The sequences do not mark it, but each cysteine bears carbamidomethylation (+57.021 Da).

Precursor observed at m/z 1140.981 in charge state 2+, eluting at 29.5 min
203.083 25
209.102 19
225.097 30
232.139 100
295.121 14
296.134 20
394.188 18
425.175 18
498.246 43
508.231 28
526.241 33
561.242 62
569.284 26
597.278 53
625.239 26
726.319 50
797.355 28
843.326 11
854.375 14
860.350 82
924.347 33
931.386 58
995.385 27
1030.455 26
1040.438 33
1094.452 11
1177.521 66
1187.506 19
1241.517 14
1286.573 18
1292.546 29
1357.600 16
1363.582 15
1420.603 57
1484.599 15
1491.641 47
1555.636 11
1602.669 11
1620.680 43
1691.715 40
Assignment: MAVSHAEAGADFVAPSDM[+15.9949]MDGR (50%) or MAVSHAEAGADFVAPSDMM[+15.9949]DGR (50%)
Source protein: Delta-aminolevulinic acid dehydratase (Fjoh_0957, A5FLC6); Location: 151-172; Species: Flavobacterium johnsoniae; Precursor neutral mass: 2279.947 Da
Assigned peaks, taking the likeliest candidate:
  232.139 y2
  625.239 y5
  924.347 y8
  995.385 y9
  1094.452 y10
  1241.517 y11
  1484.599 y14
  1555.636 y15
  203.083 b2
  526.241 b5
  597.278 b6
  726.319 b7
  797.355 b8
  854.375 b9
  1040.438 b11
  1187.506 b12
  1286.573 b13
  1357.600 b14
  561.242 y5-64
  860.350 y8-64
  931.386 y9-64
  1030.455 y10-64
  1177.521 y11-64
  1292.546 y12-64
  1363.582 y13-64
  1420.603 y14-64
  1491.641 y15-64
  1620.680 y16-64
  1691.715 y17-64
  508.231 b5-18
  498.246 a5
  569.284 a6
  209.102 int. HA
  225.097 int. SH
  296.134 int. SHA
  425.175 int. SHAE

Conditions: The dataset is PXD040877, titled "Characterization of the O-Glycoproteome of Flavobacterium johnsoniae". The sample analysed here came from Flavobacterium johnsoniae UW101. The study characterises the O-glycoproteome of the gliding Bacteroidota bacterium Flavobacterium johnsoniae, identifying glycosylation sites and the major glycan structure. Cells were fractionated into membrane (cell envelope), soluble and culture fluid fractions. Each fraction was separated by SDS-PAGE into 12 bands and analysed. Experimental condition: strain: UW101; material: soluble fraction; extract: SDS-PAGE gel bands, trypsin digest. Cleaved with trypsin. Data acquired on Orbitrap Fusion Lumos.